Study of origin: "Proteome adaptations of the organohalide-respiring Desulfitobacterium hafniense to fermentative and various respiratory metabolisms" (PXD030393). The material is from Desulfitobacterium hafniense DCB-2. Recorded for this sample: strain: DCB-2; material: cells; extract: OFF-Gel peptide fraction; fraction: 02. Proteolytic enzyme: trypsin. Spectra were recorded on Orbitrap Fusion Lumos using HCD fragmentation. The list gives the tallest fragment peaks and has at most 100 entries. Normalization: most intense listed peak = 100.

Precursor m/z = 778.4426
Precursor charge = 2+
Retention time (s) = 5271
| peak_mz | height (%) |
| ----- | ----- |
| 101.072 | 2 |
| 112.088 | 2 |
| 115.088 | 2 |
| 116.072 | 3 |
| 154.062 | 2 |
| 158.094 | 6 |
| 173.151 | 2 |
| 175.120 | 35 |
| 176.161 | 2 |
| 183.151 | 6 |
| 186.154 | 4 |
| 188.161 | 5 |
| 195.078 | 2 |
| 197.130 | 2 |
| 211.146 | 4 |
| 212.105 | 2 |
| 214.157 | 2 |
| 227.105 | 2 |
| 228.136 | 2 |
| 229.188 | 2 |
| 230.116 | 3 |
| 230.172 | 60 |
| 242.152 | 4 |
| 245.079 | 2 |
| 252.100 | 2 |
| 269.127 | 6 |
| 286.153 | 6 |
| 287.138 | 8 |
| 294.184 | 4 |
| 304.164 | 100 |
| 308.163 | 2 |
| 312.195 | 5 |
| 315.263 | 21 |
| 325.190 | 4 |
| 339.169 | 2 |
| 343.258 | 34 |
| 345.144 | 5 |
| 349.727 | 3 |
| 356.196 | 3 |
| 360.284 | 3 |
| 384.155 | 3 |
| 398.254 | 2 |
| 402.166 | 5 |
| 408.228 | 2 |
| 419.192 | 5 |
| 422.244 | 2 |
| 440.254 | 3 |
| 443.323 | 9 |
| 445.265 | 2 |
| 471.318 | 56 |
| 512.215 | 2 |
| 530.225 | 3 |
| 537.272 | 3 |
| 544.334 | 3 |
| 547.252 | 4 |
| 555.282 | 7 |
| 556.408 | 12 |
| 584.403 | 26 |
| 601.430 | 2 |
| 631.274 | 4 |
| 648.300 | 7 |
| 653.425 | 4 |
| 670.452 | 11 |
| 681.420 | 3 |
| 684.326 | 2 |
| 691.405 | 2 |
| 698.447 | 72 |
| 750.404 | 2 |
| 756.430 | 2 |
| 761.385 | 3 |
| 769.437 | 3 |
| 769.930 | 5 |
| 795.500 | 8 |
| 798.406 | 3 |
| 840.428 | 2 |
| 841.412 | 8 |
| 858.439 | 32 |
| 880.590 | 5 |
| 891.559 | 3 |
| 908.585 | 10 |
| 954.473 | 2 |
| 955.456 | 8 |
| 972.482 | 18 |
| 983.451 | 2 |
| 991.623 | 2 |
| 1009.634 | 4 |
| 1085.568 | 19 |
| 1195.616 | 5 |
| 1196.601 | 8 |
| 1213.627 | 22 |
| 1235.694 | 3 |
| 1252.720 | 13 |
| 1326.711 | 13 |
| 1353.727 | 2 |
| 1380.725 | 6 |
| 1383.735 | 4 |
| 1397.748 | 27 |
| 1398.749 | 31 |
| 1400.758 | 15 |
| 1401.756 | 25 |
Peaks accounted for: 175.120 y1+; 304.164 y2+; 419.192 y3+; 547.252 y4+; 648.300 y5+; 761.385 y6+; 858.439 y7+; 972.482 y8+; 1085.568 y9+; 1213.627 y10+; 343.258 b1+; 471.318 b2+; 584.403 b3+; 698.447 b4+; 795.500 b5+; 908.585 b6+; 1009.634 b7+; 1252.720 b9+; 158.094 y1-NH3+; 286.153 y2-H2O+; 287.138 y2-NH3+; 402.166 y3-NH3+; 530.225 y4-NH3+; 631.274 y5-NH3+; 840.428 y7-H2O+; 841.412 y7-NH3+; 954.473 y8-H2O+; 955.456 y8-NH3+; 1195.616 y10-H2O+; 1196.601 y10-NH3+; 681.420 b4-NH3+; 891.559 b6-NH3+; 991.623 b7-H2O+; 1235.694 b9-NH3+; 315.263 a1+; 443.323 a2+; 556.408 a3+; 670.452 a4+; 880.590 a6+; 769.437 p-H2O++; 769.930 p-NH3++; 183.151 internal-PL-CO; 211.146 internal-PL; 212.105 internal-NP; 214.157 internal-QL-CO; 228.136 internal-LN; 230.116 internal-TQ; 242.152 internal-QL; 245.079 internal-DE; 294.184 internal-PLT-H2O; 312.195 internal-PLT; 325.190 internal-LNP; 345.144 internal-TQD; 356.196 internal-QLN; 440.254 internal-PLTQ; 555.282 internal-PLTQD; 684.326 internal-PLTQDE; 101.072 immonium Q; 112.088 immonium R-NH3; 230.172 cleaved tag
First choice: [TMT6plex]-LQLNPLTQDER
Certainty: confident
Mods: a TMT 6/10/11-plex tag on the N-terminus
Elemental formula: C64[13C]4H115N18[15N]O22
Mass error: +8.9 ppm
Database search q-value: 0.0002
Organism: Desulfitobacterium hafniense